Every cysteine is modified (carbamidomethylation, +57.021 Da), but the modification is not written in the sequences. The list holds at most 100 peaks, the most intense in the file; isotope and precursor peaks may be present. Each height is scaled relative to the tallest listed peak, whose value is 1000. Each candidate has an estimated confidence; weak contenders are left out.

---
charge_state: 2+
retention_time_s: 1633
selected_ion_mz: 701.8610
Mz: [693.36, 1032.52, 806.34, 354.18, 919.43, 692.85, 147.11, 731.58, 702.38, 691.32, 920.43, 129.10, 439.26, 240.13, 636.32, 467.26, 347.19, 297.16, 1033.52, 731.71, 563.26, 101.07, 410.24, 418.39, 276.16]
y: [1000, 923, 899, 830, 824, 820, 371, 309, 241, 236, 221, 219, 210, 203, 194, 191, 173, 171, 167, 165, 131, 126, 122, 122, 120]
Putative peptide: QK[GG]ILDQSEAEK, probability 99%
Calculated monoisotopic mass: 1401.7100 Da; Intensity explained: 81%; Backbone bonds with an ion: 8 of 10; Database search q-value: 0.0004; Organism: Mus musculus; Order not shown by the fragments: Q1-K2, S7-E8
Peak identities: 693.36 = prec-NH3^2+, 1032.52 = y(9), 806.34 = y(7), 354.18 = b(2)-NH3, 919.43 = y(8), 692.85 = prec-H2O^2+, 147.11 = y(1), 691.32 = y(6), 920.43 = y(8) isotope, 129.10 = y(1)-H2O, 467.26 = b(3)-NH3, 347.19 = y(3), 1033.52 = y(9) isotope, 563.26 = y(5), 101.07 = a(1), 276.16 = y(2)

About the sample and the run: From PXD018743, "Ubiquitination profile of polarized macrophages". Sample organism: Mus musculus. Sample conditions: material: macrophages; treatment: vehicle (PBS); extract: K-ε-GG ubiquitin remnant peptide enrichment. The peptides result from digestion with trypsin. The spectra come from Q Exactive, and fragmentation was by HCD.